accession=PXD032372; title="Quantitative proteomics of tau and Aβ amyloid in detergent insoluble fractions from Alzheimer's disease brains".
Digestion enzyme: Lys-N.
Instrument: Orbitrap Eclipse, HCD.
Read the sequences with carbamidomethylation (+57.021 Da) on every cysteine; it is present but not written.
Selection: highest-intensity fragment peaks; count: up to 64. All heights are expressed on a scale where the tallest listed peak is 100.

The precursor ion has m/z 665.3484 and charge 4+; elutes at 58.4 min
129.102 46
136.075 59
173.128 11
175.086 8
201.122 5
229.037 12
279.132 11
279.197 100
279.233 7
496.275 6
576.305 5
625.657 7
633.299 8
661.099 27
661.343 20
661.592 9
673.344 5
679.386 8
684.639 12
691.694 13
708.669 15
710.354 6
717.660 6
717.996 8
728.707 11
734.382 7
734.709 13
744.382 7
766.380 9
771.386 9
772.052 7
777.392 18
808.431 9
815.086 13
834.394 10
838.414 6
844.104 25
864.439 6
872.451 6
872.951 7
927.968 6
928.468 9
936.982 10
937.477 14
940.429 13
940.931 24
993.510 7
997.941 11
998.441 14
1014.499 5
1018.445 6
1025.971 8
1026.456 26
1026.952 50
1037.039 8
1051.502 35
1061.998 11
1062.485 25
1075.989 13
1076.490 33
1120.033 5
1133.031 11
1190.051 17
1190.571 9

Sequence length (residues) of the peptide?
Length: 23 residues.

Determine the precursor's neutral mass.
Mass (neutral) 2657.364 Da, computed as (m/z − 1.00728) × 4.

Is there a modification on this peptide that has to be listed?
No, none to report.

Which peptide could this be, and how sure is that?
#1 KSIEQSIEQEEGLNRSSADLRIR: secure

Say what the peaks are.
279.20 = y4++; 679.39 = y12++; 496.28 = y13+++; 808.43 = y14++; 872.45 = y15++; 936.98 = y16++; 993.51 = y17++; 1037.04 = y18++; 691.69 = y18+++; 734.38 = y19+++; 777.39 = y20+++; 815.09 = y21+++; 844.10 = y22+++; 673.34 = b6; 1051.50 = b19++; 927.97 = y16-H2O++; 928.47 = y16-NH3++; 661.10 = prec-NH3++++; 872.95 = y15++ iso1; 937.48 = y16++ iso1

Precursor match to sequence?
Theory gives m/z 665.3506; the error is then -3.3 ppm.

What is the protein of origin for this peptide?
Syntaxin-1A (STX1A, Q16623), residues 94 to 116.

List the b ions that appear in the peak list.
b6 and b19.